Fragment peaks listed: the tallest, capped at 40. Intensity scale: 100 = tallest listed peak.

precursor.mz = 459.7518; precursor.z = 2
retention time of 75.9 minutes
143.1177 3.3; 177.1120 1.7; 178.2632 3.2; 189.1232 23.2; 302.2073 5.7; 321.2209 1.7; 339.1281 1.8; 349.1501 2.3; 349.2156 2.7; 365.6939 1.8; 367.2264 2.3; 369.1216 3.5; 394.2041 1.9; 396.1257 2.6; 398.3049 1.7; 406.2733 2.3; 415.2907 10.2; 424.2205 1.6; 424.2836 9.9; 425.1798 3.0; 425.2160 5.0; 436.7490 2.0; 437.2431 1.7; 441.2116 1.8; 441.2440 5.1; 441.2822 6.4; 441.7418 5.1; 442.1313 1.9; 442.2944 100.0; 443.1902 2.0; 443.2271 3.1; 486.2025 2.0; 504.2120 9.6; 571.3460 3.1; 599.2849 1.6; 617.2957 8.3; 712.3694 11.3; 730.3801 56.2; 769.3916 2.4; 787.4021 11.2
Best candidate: MDKELLGI, toss-up, 60% or IGDM(ox)AILGI, long shot, 10% or EVAGM(ox)LIGL, long shot, 10%
Neutral mass: 917.489 Da
Labelled peaks, taking the likeliest candidate:
  189.1232 y2
  302.2073 y3
  365.6939 b6^2
  394.2041 b7^2
  415.2907 y4
  486.2025 b4-18
  504.2120 b4
  599.2849 b5-18
  617.2957 b5
  712.3694 b6-18
  730.3801 b6
  769.3916 b7-18
  787.4021 b7

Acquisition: The sample originates from Homo sapiens. The sample: material: brain tumor tissue; clinical group: medulloblastoma; extract: HLA class I immunoprecipitation (W6/32). Protease treatment was omitted before the peptides were measured. Mass spectrometer Orbitrap Fusion Lumos, fragmentation CID.